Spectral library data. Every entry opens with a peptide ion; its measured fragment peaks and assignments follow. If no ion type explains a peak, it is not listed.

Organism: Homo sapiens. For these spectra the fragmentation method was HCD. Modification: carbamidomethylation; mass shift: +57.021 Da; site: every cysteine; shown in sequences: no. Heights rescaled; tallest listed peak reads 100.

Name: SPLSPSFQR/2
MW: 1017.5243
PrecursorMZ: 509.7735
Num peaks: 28
120.082 3 imm. F
157.099 31 a2
173.131 3 int. LS-28
175.121 7 y1
183.151 11 int. PL-28
185.094 31 b2
201.126 4 int. LS
211.147 9 int. PL
254.116 2 int. SPS-18
272.127 2 int. SPS
280.169 15 b3-18
286.153 1 y2-17
298.180 21 b3
303.181 2 y2
317.674 4 y5^2
357.216 3 a4
367.202 11 b4-18
385.213 13 b4
450.252 3 y3
466.262 4 y8^2
537.284 8 y4
616.325 2 y5-18
634.338 100 y5
703.357 3 y6-18
704.348 3 y6-17
721.372 79 y6
834.457 41 y7
931.510 2 y8
Chance of being right: 99%

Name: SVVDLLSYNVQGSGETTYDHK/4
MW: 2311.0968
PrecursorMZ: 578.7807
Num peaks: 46
101.071 8 imm. Q
102.055 6 imm. E
110.072 16 imm. H
129.102 14 y1-18
130.086 10 y1-17
136.076 94 imm. Y
147.113 21 y1
159.113 100 a2
169.097 6 b2-18
173.128 5 int. LS-28
183.113 5 int. LS-18
186.124 15 int. NV-28
187.072 9 int. GE
187.108 57 b2
201.123 80 int. LS
214.118 5 int. NV
215.103 15 int. VD
223.107 15 int. SY-28
228.134 7 int. VQ
229.118 29 int. DL
251.102 9 int. SY
266.162 5 y2-18
278.113 13 int. YN
284.171 28 y2
328.186 15 int. VDL
365.144 10 int. SYN
383.191 6 b4-18
399.198 6 y3
401.203 13 b4
464.214 5 int. SYNV
496.276 9 b5-18
514.288 9 b5
547.741 7 y10^2
548.242 8 y10^2 iso1
562.260 10 y4
602.764 13 y11-18^2
603.258 20 y11-17^2
663.307 10 y5
764.357 19 y6
950.423 11 y8
1037.457 9 y9
1076.462 5 y10-18
1094.474 30 y10
1205.506 12 y11-17
1222.537 6 y11
1223.536 7 y11 iso1
Chance of being right: 99%

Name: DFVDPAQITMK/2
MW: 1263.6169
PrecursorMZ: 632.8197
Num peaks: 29
120.082 10 imm. F
129.104 3 y1-18
147.114 5 y1
169.099 2 int. PA
187.110 2 int. VD-28
215.105 4 int. VD
215.141 1 int. IT
235.110 100 a2
245.094 1 b2-18
263.105 64 b2
278.156 2 y2
297.158 13 int. PAQ
344.163 1 b3-18
362.175 8 b3
379.203 9 y3
394.723 21 y7^2
410.242 5 int. PAQI
412.188 5 int. DPAQ
452.238 3 y8^2
477.202 3 b4
492.289 8 y4
511.293 3 int. PAQIT
620.351 5 y5
691.383 6 y6
788.439 71 y7
885.457 2 y8-18
886.446 2 b8
903.468 36 y8
1002.536 16 y9
Chance of being right: 99%